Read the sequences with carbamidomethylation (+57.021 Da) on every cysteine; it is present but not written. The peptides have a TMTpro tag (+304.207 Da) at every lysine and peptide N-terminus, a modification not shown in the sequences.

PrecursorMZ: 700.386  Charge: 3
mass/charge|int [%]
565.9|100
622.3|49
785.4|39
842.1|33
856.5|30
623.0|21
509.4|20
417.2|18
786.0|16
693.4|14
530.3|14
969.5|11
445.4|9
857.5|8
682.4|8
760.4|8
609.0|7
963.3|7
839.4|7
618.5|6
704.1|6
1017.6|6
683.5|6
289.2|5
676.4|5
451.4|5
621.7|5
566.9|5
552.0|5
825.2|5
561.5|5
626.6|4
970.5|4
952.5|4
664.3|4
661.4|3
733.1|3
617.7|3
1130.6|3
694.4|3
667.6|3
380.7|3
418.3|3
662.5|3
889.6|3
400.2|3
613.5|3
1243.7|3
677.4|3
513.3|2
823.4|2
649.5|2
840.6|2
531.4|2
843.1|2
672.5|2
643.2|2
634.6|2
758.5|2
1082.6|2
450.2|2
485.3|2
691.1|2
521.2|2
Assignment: LNEVEQLLYYLQNR (confidence 0.99)
Matched intensity: 72%; Cleavages seen: 9 of 13; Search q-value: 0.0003; Source protein: Kinesin-associated protein 3 (KIFAP3, Q92845); Measured neutral mass: 2098.136 Da
Assigned peaks: 289.2 y2, 400.2 y3-NH3, 417.2 y3, 445.4 b5²⁺, 509.4 b6²⁺, 513.3 y4-NH3, 530.3 y4, 531.4 y4 M+1, 565.9 b7²⁺, 622.3 b8²⁺, 676.4 y5-NH3, 677.4 y5-NH3 M+1, 693.4 y5, 694.4 y5 M+1, 760.4 b4, 785.4 b10²⁺, 839.4 y6-NH3, 840.6 y6-NH3 M+1, 842.1 b11²⁺, 856.5 y6, 857.5 y6 M+1, 889.6 b5, 952.5 y7-NH3, 969.5 y7, 970.5 y7 M+1, 1017.6 b6, 1082.6 y8, 1130.6 b7, 1243.7 b8

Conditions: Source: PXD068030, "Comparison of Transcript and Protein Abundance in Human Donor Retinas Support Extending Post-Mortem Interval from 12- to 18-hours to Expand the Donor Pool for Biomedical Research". Sampled organism(s): Homo sapiens. Sample conditions: material: retina (macular punch inferior to fovea); mixed in multiplex: post-mortem interval 12 h and 18 h, 7 donors; fraction: high pH fraction 32% acetonitrile. The protease used was trypsin. Measured on Orbitrap Eclipse (CID). The fragment scans are low resolution (about ±0.5 m/z).